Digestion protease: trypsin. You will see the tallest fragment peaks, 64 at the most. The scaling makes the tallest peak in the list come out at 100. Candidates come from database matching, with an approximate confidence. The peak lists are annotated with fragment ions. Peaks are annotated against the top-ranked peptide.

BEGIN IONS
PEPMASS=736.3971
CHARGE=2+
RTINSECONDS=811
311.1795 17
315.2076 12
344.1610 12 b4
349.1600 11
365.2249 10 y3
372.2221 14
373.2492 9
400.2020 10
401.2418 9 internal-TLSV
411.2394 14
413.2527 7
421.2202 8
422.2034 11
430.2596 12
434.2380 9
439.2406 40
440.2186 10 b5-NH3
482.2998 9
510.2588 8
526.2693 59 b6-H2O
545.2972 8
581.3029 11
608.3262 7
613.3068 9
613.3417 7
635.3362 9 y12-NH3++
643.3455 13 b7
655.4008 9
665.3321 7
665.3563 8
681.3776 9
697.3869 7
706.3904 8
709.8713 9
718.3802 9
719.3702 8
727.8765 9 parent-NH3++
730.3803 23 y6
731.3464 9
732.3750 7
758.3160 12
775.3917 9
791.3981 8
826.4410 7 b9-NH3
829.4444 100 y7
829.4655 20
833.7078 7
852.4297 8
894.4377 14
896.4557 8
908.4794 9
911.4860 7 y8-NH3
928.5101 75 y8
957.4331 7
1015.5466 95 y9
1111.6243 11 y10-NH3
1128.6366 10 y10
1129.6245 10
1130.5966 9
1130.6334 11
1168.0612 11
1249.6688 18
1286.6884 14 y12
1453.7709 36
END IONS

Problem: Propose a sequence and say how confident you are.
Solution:
1. GQGTLSVVTTYFAK (99%)

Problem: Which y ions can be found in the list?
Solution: y3, y6, y7, y8, y9, y10 and y12.

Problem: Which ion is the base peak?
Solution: Peak m/z 829.4444 -> y7: the last 7 residues (VTTYFAK), charge 1+.

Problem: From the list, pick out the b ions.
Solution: b4 and b7.